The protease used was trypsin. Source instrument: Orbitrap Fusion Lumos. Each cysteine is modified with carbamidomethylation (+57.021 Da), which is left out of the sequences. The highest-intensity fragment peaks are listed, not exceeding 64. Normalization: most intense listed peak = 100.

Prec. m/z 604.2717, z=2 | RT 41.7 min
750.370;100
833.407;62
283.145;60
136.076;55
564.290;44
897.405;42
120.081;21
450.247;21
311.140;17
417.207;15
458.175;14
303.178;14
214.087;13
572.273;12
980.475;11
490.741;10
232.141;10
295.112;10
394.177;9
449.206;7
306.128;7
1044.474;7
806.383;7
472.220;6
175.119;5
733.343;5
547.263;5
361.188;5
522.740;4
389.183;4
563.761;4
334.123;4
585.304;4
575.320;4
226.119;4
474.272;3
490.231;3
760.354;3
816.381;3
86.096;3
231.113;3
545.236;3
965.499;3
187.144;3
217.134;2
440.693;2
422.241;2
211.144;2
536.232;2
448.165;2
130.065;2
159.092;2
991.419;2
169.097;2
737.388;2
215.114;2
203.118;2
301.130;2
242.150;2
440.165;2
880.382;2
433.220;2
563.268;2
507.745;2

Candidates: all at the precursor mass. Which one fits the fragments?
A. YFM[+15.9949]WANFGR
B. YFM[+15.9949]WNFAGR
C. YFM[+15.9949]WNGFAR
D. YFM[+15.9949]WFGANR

Final answer: B, YFM[+15.9949]WNFAGR. The matched b and y ions number 10 for A, 12 for B, 10 for C and 9 for D.

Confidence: confident
Matched peaks: 750.370: y6; 833.407: y7-CH4SO; 283.145: a2; 136.076: Y immonium; 564.290: y5; 897.405: y7; 120.081: F immonium; 450.247: y4; 311.140: b2; 417.207: y7-CH4SO++; 458.175: b3; 303.178: y3; 572.273: parent-CH4SO++; 980.475: y8-CH4SO; 490.741: y8-CH4SO++; 232.141: y2; 295.112: internal FM[+15.9949]; 394.177: b3-CH4SO; 449.206: y7++; 306.128: internal M[+15.9949]W-CO; 1044.474: y8; 175.119: y1; 733.343: y6-NH3; 547.263: y5-NH3; 522.740: y8++; 334.123: internal M[+15.9949]W; 440.693: y7-NH3++; 448.165: internal M[+15.9949]WN; 159.092: W immonium; 215.114: y2-NH3; 301.130: internal WN; 440.165: b3-H2O; 880.382: y7-NH3; 433.220: y4-NH3